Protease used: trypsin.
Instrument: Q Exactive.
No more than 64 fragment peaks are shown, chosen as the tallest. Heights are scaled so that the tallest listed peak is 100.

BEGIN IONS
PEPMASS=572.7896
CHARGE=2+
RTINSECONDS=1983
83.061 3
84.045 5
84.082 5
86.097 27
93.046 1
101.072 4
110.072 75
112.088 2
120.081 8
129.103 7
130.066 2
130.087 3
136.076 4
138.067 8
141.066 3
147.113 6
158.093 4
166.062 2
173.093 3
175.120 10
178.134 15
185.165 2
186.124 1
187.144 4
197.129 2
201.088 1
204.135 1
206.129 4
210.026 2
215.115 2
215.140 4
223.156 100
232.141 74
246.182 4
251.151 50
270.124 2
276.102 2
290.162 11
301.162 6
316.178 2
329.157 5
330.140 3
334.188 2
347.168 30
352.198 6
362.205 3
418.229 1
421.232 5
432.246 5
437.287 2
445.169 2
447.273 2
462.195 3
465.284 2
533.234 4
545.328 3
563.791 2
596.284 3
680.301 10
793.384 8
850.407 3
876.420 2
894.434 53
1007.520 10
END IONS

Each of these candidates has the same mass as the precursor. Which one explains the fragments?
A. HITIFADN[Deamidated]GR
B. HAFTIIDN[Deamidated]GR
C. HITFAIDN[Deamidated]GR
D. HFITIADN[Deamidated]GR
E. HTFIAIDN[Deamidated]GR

A
The number of matched b and y ions is 12 for A, 5 for B, 9 for C, 6 for D and 5 for E.

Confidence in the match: very high, 99%
Fragment annotation: y1 = 175.120, y2 = 232.141, y3 = 347.168, y4 = 462.195, y5 = 533.234, y6 = 680.301, y7 = 793.384, y8 = 894.434, y9 = 1007.520, b2 = 251.151, b3 = 352.198, b4 = 465.284, y1-NH3 = 158.093, y2-NH3 = 215.115, y3-H2O = 329.157, y3-NH3 = 330.140, y4-NH3 = 445.169, y8-H2O = 876.420, b3-H2O = 334.188, b4-H2O = 447.273, a2 = 223.156, a4 = 437.287, precursor-H2O 2+ = 563.791, internal IT-CO = 187.144, internal IT-H2O = 197.129, internal IT = 215.140, internal TIF = 362.205, L/I immonium = 86.097, H immonium = 110.072, R-NH3 immonium = 112.088, F immonium = 120.081